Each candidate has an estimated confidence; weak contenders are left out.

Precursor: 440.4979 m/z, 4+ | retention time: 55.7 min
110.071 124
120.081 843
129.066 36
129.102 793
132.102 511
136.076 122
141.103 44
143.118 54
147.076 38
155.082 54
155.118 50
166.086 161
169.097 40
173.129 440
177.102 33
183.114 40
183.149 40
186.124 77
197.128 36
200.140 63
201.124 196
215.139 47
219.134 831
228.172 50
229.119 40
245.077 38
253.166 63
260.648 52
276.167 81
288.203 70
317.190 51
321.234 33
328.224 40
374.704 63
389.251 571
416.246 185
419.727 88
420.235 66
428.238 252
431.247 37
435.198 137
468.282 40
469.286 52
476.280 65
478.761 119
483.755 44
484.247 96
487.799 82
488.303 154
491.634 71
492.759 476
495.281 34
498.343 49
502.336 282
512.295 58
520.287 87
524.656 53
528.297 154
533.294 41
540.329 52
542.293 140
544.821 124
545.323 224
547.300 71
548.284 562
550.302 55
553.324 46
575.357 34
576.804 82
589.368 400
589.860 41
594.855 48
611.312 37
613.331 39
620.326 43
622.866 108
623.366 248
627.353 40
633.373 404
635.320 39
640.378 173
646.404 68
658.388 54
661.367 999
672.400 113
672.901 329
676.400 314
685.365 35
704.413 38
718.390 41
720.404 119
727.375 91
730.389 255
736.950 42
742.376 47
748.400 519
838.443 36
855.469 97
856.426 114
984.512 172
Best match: KNLRDIDEVSSLLRT - very strong
PTMs: none; Molecular formula: C74H131N23O26; Share of listed intensity explained: 23%; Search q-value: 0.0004; Source protein: T-complex protein 1 subunit theta (CCT8, P50990); Organism: Homo sapiens; Measured neutral mass: 1757.962 Da
Explained peaks:
276.167,y2
389.251,y3
502.336,y4
589.368,y5
676.400,y6
627.353,b5
855.469,b7
428.238,b7^2
984.512,b8
492.759,b8^2
542.293,b9^2
186.124,y3-H2O^2
658.388,y6-H2O
838.443,b7-NH3
419.727,b7-NH3^2
483.755,b8-H2O^2
484.247,b8-NH3^2
533.294,b9-H2O^2
576.804,b10-H2O^2
620.326,b11-H2O^2

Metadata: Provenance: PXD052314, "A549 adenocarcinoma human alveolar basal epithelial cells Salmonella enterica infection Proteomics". Species listed for the study: Escherichia coli and Homo sapiens. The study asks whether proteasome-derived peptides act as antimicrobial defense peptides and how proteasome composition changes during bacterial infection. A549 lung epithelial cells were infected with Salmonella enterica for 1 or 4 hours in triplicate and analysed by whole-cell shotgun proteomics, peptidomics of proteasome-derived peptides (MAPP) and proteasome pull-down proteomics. Sample details: strain: A549; material: cells. Take into account that no protease digestion was applied to these peptides. Peptides were fragmented with HCD and the spectra were recorded on Orbitrap Exploris 480.